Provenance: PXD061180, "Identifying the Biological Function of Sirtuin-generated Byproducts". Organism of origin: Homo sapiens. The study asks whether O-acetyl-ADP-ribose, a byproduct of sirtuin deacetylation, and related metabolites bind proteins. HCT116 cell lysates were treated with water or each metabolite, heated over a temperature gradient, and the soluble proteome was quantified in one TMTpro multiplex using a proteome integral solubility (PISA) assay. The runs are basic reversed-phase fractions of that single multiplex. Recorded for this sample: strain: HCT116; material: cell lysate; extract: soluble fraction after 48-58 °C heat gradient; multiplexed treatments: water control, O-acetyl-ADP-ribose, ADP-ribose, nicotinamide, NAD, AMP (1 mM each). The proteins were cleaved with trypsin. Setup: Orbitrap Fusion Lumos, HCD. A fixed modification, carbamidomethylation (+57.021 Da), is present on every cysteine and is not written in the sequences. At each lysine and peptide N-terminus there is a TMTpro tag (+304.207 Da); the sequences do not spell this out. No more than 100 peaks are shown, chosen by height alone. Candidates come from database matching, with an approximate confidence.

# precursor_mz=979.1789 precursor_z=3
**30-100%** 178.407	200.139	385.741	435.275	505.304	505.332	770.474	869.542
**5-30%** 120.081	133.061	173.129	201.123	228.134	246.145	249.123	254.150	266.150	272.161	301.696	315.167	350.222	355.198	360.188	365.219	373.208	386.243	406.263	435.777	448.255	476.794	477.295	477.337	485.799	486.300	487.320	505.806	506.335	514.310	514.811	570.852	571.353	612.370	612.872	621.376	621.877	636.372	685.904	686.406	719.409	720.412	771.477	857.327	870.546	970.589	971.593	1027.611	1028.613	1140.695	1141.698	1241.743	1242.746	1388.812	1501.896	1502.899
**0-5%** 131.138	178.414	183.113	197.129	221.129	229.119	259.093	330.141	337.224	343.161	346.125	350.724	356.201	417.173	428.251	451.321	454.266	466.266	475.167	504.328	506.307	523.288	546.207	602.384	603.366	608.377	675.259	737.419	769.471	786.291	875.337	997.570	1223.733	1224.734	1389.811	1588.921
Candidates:
1) TVPPAVTGITFLSGGQSEEEASINLN	99%
PTMs: only the fixed ones; Chemical formula: C122[13C]7H208N30[15N]2O45; Bonds covered: 14 of 25; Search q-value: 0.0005; Protein match: Fructose-bisphosphate aldolase A (ALDOA, P04075); Position in protein: 260-285; Taxon: Homo sapiens; Specificity: one end was not made by the enzyme
Interpreted peaks:
Imm-F 120.081
tag reporter 131.138
y2-H2O+ 228.134
y2-NH3+ 229.119
y2+ 246.145
int AVT-H2O 254.150
int PPA 266.150
int AVT 272.161
int SIN 315.167
int SGGQ 330.141
y3-NH3+ 343.161
int SEE 346.125
y3+ 360.188
int VPPA 365.219
int TGIT 373.208
b1+ 406.263
int SINL 428.251
int PPAVT 466.266
int SEEE 475.167
a2+ 477.337
b2-H2O+ 487.320
b2+ 505.332
b2+ M+1 506.335
int PPAVTG 523.288
b3+ 602.384
b5+ 770.474
b5+ M+1 771.477
b6+ 869.542
b6+ M+1 870.546
b7+ 970.589
b7+ M+1 971.593
b8+ 1027.611
b8+ M+1 1028.613
b9+ 1140.695
b9+ M+1 1141.698
b10-H2O+ 1223.733
b10-H2O+ M+1 1224.734
b10+ 1241.743
b10+ M+1 1242.746
b11+ 1388.812
b11+ M+1 1389.811
b12+ 1501.896
b12+ M+1 1502.899
b13+ 1588.921